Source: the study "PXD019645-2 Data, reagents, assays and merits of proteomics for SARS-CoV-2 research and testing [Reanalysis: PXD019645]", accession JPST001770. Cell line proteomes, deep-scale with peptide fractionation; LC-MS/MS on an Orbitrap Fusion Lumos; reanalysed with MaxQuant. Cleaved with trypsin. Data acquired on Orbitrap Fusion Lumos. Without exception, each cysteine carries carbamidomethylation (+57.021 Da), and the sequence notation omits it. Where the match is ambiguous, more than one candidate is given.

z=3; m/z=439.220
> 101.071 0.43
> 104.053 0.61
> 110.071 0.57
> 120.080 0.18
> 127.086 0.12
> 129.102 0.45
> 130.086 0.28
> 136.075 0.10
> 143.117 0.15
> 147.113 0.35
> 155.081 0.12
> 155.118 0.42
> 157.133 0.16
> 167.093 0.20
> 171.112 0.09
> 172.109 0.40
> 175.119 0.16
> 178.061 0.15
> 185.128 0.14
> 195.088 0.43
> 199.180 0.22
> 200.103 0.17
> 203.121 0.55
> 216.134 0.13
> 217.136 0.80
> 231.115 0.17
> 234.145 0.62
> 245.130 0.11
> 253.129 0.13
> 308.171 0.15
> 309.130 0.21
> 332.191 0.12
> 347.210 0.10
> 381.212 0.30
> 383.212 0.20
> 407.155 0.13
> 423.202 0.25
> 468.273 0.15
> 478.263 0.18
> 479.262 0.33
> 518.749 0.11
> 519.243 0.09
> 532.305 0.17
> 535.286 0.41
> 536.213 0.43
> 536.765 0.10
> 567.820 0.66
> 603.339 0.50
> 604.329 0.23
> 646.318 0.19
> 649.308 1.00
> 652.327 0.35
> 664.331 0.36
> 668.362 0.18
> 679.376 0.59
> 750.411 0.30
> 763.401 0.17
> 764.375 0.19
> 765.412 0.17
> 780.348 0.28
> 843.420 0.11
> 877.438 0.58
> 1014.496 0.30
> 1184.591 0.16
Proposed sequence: MIGHNVEGPFSK
Assignment confidence: almost certain, 99%
Mods: none; Theoretical neutral mass: 1314.6391 Da; Share of listed intensity explained: 41%; Bond coverage: 11 of 11; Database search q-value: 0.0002; Neutral mass: 1314.638 Da; Residues the ladder does not order: none
Fragment ions: y1 +K (147.113), y2 +S (234.145), y3 +F (381.212), y4 +P (478.263), y5 +G (535.286), y6 +E (664.331), y7 +V (763.401), y8 +N (877.438), y9 +H (1014.496), y11 +IG (1184.591), b2 +MI (245.130), b6 (652.327), y1-H2O (129.102), y1-NH3 (130.086), y2-H2O (216.134), y6-H2O (646.318), a2 (217.136), IGH internal (308.171), GHN internal (309.130), imm(M) (104.053), imm(H) (110.071), imm(F) (120.080)